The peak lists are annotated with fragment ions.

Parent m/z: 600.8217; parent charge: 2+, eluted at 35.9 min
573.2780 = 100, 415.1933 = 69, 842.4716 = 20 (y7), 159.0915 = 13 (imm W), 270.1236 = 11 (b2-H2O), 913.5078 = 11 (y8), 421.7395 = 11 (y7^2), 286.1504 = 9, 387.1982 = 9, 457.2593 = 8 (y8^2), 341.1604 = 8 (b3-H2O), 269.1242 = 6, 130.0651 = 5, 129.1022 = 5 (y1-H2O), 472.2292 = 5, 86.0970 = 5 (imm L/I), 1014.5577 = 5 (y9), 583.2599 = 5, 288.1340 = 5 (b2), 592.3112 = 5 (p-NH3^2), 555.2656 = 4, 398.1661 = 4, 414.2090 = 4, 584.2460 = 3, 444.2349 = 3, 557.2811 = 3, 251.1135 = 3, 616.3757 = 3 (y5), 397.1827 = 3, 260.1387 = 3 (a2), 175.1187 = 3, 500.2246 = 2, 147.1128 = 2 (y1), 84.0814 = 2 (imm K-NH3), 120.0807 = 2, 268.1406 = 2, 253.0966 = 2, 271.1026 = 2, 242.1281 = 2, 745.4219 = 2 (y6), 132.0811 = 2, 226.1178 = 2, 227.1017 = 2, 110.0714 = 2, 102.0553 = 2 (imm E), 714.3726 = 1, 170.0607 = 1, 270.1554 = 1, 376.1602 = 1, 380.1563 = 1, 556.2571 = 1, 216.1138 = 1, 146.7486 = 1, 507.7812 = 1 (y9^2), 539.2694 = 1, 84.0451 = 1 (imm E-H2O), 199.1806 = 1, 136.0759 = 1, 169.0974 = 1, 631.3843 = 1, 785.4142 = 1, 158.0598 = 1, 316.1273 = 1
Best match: WTAPEALREK
P(correct): 99%
Precursor error: -0.9 ppm
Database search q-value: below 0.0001

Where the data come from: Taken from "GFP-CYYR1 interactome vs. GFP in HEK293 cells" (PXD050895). The biological material was derived from Homo sapiens. Proteolysis: trypsin. The peptide ions were fragmented by HCD; the mass spectrometer was Q Exactive HF-X.